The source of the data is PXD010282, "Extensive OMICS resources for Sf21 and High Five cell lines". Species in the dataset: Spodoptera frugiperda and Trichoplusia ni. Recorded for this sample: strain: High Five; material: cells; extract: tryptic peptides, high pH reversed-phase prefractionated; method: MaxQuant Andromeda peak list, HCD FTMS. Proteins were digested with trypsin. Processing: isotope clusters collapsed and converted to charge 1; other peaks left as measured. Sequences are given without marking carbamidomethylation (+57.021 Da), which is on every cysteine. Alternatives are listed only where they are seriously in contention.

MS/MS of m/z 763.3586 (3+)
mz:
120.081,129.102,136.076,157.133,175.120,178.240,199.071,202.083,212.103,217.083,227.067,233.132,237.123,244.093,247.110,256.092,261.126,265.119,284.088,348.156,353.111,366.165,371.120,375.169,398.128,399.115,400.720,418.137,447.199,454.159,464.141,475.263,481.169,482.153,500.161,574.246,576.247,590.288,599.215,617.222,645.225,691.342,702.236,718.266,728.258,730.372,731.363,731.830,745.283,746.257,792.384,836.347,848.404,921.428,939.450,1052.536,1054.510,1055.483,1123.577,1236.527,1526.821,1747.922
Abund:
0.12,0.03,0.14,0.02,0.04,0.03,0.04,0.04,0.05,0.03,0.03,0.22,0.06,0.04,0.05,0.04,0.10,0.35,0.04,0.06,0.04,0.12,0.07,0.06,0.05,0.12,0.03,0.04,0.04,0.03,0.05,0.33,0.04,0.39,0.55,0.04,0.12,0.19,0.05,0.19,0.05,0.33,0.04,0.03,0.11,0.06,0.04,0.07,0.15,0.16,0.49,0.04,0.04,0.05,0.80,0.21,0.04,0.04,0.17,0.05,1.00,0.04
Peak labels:
* 120.081 = imm. F
* 136.076 = imm. Y
* 175.120 = y1
* 199.071 = internal TN(deam)-H2O
* 202.083 = internal NS
* 212.103 = internal NP
* 217.083 = internal TN(deam)
* 233.132 = a2
* 244.093 = internal N(deam)GA
* 261.126 = b2
* 375.169 = b3
* 475.263 = y5
* 576.247 = b5
* 590.288 = y6
* 691.342 = y7
* 792.384 = y8
* 836.347 = b7
* 848.404 = y17-NH3²⁺
* 921.428 = y9-H2O
* 939.450 = y9
* 1052.536 = y10
* 1123.577 = y11
* 1236.527 = b12
Likeliest peptide: M(ox)INSNPYGNGTAIFTTN(deam)GATAR - 99%
PTMs: oxidation on M1 and deamidation on N17 | Molecular formula: C96H150N28O35S | Calculated monoisotopic mass: 2287.0539 Da | Intensity explained: 46% | Bonds covered: 12 of 21 | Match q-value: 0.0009 | Observed mass: 2287.054 Da